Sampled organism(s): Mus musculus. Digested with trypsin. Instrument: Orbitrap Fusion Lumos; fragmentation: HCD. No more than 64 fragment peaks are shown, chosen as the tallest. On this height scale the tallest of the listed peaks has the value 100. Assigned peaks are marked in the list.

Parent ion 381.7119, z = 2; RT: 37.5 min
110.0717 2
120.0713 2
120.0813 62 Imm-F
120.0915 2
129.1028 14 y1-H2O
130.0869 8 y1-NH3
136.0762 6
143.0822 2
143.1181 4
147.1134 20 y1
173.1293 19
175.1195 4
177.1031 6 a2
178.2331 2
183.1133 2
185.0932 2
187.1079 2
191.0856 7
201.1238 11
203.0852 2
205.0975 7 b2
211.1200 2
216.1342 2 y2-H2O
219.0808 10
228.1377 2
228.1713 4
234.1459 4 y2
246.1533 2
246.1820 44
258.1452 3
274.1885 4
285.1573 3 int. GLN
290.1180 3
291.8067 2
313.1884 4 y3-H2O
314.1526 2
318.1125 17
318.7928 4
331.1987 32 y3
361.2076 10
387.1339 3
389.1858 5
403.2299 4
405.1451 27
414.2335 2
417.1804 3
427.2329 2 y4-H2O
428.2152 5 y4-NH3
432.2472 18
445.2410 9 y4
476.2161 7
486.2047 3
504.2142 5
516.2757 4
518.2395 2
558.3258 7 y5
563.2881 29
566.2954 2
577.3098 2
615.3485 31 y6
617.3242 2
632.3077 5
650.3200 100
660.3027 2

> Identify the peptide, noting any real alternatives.
FGLNPSK, probability 0.99

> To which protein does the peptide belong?
DNA replication licensing factor MCM5 (Mcm5, P49718), residues 274 to 280.

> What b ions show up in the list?
b2.

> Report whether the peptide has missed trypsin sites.
The peptide contains none.

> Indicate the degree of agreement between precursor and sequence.
The error is +2.7 ppm, given a calculated m/z of 381.7109.